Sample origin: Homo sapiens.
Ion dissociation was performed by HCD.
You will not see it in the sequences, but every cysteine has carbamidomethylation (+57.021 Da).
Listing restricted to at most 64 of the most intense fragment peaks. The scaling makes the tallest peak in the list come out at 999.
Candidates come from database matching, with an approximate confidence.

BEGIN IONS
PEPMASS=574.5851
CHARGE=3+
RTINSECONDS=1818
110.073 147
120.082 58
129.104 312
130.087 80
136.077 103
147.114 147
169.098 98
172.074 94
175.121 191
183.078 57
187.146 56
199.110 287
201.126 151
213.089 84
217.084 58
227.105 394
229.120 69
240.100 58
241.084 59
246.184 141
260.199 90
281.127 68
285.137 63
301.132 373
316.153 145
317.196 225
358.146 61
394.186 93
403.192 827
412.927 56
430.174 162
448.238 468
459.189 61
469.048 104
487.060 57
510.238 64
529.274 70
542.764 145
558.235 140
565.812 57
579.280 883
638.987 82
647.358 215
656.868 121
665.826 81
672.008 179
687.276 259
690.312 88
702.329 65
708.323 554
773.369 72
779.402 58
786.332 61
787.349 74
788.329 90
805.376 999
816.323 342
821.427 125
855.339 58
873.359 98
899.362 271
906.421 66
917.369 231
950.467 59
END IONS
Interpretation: YHEQEETPEMMAAR
Conf.: 99%
Error: +8.7 ppm
Protein: Epidermal growth factor receptor kinase substrate 8 (EPS8, Q12929)
Location: 252-265
Observed mass: 1720.733 Da
Peaks accounted for:
| m/z | ion |
|---|---|
| 110.07 | imm. H |
| 136.08 | imm. Y |
| 175.12 | y1 |
| 199.11 | internal-TP |
| 227.11 | internal-PE |
| 301.13 | b2 |
| 317.20 | y3 |
| 358.15 | internal-PEM |
| 394.19 | y7-H2O++ |
| 403.19 | y7++ |
| 430.17 | b3 |
| 448.24 | y4 |
| 459.19 | b7++ |
| 558.24 | b4 |
| 579.28 | y5 |
| 687.28 | b5 |
| 690.31 | y6-H2O |
| 708.32 | y6 |
| 788.33 | a6 |
| 805.38 | y7 |
| 816.32 | b6 |
| 899.36 | b7-H2O |
| 906.42 | y8 |
| 917.37 | b7 |